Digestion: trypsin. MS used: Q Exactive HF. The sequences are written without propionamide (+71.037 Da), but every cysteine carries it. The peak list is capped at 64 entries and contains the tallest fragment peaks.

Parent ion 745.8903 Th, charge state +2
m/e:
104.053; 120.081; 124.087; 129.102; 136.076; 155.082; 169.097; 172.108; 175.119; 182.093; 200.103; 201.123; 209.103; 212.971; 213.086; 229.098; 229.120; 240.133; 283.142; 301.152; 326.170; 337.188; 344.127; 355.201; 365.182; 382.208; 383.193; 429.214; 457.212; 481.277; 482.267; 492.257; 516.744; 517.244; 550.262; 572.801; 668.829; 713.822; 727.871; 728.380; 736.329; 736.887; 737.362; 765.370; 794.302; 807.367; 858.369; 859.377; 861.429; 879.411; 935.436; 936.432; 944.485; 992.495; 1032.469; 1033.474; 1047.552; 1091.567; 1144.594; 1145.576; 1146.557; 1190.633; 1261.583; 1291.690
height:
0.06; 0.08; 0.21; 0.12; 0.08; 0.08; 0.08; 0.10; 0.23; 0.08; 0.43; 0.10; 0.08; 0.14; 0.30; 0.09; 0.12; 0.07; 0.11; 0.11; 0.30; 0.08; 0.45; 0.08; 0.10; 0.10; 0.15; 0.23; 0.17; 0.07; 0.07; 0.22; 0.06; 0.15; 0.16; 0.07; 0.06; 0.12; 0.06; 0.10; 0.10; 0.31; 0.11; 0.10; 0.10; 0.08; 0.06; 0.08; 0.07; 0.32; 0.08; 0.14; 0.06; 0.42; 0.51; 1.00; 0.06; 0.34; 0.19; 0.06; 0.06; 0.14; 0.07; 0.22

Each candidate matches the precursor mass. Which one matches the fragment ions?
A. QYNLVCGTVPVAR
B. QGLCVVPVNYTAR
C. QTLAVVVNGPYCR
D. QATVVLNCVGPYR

QATVVLNCVGPYR, option D.

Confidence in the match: 99%
Fragment annotation: 136.08 [imm. Y] | 172.11 [a2] | 175.12 [y1] | 182.09 [b2-H2O] | 200.10 [b2] | 283.14 [b3-H2O] | 301.15 [b3] | 382.21 [b4-H2O] | 383.19 [y6^2+] | 481.28 [b5-H2O] | 482.27 [b5-NH3] | 492.26 [y4] | 736.89 [precursor-H2O^2+] | 765.37 [y6] | 879.41 [y7] | 992.50 [y8] | 1091.57 [y9] | 1190.63 [y10] | 1291.69 [y11]
Looks chimeric with: MPDLPGAAGEPYDR, charge 2, m/z 744.84; its peaks: 229.10 [b2] | 344.13 [b3] | 457.21 [b4] | 550.26 [y4] | 736.33 [y6] | 807.37 [y7] | 1032.47 [y10]